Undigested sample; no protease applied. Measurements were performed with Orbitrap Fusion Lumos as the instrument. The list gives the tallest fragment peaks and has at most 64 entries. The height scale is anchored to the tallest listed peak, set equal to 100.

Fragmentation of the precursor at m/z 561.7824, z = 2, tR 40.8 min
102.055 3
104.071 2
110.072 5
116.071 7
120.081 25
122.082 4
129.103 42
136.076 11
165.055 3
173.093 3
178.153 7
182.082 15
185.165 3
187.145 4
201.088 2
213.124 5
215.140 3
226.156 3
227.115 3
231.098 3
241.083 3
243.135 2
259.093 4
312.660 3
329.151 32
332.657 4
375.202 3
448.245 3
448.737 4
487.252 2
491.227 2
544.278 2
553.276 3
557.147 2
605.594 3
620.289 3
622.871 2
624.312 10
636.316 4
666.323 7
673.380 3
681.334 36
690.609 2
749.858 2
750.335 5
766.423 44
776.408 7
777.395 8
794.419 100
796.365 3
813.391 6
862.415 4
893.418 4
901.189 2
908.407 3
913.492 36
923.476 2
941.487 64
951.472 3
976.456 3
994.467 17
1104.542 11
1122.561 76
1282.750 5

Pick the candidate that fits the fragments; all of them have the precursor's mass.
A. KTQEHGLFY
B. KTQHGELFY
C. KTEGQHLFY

Answer: A
Ion matches (b and y): 11 for A, 7 for B and 8 for C.

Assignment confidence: 0.99
Fragment annotation: 794.419 -> b7, 1122.561 -> precursor, 941.487 -> b8, 766.423 -> a7, 681.334 -> b6, 913.492 -> a8, 329.151 -> y2, 120.081 -> imm(F), 994.467 -> y8, 182.082 -> y1, 136.076 -> imm(Y), 624.312 -> b5, 777.395 -> b7-NH3, 776.408 -> b7-H2O, 110.072 -> imm(H), 213.124 -> b2-NH3, 636.316 -> y5, 893.418 -> y7, 332.657 -> b6-NH3++, 553.276 -> precursor-NH3++, 102.055 -> imm(E), 976.456 -> y8-H2O, 312.660 -> b5++, 923.476 -> b8-H2O, 487.252 -> b4